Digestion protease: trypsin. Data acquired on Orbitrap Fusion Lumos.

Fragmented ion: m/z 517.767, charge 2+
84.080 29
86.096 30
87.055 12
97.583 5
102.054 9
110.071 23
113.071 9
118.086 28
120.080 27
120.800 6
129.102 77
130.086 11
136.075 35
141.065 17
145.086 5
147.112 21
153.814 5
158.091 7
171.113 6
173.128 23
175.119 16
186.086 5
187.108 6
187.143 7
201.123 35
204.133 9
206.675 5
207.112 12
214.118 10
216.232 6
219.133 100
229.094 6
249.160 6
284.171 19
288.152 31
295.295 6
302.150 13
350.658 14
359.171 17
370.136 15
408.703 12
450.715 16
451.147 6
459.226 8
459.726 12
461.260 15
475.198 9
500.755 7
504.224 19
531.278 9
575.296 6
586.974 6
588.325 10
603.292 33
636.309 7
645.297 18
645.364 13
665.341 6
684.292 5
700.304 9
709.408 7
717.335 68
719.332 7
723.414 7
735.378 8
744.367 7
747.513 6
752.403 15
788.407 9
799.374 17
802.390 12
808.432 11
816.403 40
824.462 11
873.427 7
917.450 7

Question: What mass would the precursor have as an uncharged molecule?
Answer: Using (m/z − 1.00728) × 2, the mass is 1033.519 Da.

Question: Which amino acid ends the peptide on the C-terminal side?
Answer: V, valine.

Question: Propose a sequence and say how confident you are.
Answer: KM[+15.9949]NNVNVTV
Reliability: near certain, 99%

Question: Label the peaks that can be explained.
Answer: imm(K-NH3) 84.080, imm(N) 87.055, y1 118.086, y2-H2O 201.123, y2 219.133, b5++ 302.150, b6-NH3++ 350.658, b6++ 359.171, b7++ 408.703, b8-NH3++ 450.715, b8++ 459.226, int M[+15.9949]NNV 475.198, b4 504.224, a5 575.296, b5 603.292, b6-NH3 700.304, b6 717.335, b7-CH4SO 752.403, a7 788.407, b7-NH3 799.374, b7 816.403, b8 917.450

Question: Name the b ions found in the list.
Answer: b4, b5, b6, b7 and b8.

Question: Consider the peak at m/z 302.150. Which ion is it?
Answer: m/z 302.150 is b5++: the first 5 residues (KMNNV), charge 2+.

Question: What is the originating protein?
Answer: Trypsin (CTM58_04345, A0A2M8TTV5), residues 537 to 545 (not unique: other genes encoding it, 13).

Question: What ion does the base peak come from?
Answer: The peak at m/z 219.133 is the ion y2, which here means the last 2 residues (TV), charge 1+.